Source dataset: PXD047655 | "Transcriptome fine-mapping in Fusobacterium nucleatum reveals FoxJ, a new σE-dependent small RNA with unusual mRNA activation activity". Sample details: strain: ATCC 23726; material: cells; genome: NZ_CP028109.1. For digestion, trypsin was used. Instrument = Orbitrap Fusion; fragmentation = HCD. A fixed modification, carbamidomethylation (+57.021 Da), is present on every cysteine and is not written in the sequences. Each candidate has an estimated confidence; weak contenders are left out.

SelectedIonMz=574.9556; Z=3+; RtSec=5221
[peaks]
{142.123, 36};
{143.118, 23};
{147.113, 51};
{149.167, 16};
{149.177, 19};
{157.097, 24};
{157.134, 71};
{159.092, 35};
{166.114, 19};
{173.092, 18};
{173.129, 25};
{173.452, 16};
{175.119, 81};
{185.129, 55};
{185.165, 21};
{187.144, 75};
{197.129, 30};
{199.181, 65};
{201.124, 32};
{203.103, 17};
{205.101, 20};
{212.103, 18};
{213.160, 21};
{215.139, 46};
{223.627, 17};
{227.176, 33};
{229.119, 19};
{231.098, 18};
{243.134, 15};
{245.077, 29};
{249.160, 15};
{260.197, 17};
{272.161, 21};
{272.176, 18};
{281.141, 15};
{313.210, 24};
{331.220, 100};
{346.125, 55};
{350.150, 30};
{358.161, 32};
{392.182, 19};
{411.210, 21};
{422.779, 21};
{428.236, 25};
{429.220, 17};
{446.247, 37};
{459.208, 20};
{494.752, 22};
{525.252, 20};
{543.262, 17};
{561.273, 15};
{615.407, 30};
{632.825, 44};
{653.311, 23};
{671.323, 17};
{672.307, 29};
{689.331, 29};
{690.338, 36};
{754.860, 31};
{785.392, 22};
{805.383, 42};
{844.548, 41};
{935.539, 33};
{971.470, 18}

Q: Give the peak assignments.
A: y1 +R (175.119), y2 +R (331.220), y2++ (166.114), y3 +D (446.247), y3++ (223.627), y4 +N(+0.98) (561.273), y4++ (281.141), y6 +GA (689.331), y8++ +WI (494.752), y10++ +LY (632.825), y11++ +D (690.338), y12++ +E (754.860), y13++ +T (805.383), b2 +IT (215.139), b4 +ED (459.208), y2-H2O (313.210), y3-H2O (428.236), y3-NH3 (429.220), y4-H2O (543.262), y6-H2O (671.323), y6-NH3 (672.307), y7-NH3 (785.392), y8-NH3 (971.470), b2-H2O (197.129), a2 (187.144), int. DL-CO (201.124), int. TE-CO (203.103), int. DL (229.119), int. TE (231.098), int. ED (245.077), int. TED (346.125), int. YW (350.150), int. EDL (358.161), int. DLY (392.182), Imm-W (159.092)

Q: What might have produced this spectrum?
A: ITEDLYWIGAN(+0.98)DRR
Match confidence: confident, 99%

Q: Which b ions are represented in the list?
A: b2 and b4.